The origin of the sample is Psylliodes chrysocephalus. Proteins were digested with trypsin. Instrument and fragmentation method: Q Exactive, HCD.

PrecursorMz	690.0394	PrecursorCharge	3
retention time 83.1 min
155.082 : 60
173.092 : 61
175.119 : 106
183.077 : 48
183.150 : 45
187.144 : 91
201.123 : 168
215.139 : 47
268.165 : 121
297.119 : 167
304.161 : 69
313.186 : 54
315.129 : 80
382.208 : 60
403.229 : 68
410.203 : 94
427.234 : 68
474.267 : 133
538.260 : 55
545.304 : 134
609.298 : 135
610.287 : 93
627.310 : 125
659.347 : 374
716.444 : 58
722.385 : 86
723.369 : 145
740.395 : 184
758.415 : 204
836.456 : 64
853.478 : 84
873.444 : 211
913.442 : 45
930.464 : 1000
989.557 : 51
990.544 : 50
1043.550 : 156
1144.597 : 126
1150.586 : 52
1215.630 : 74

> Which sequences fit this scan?
EANLQALIATLGDVNAAVER
Probability: 99%

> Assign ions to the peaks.
a2 (173.092), y1 (175.119), b2-H2O (183.077), internal TL-CO (187.144), internal TL (215.139), b3-H2O (297.119), y2 (304.161), internal LQA (313.186), b3 (315.129), y3 (403.229), b4-H2O (410.203), y4 (474.267), b5-H2O (538.260), y5 (545.304), b6-H2O (609.298), b6-NH3 (610.287), b6 (627.310), y6 (659.347), b7-H2O (722.385), b7-NH3 (723.369), b7 (740.395), y7 (758.415), b8-NH3 (836.456), b8 (853.478), y8 (873.444), y9-NH3 (913.442), y9 (930.464), y10 (1043.550), y11 (1144.597), y12 (1215.630)

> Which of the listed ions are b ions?
b3, b6, b7 and b8.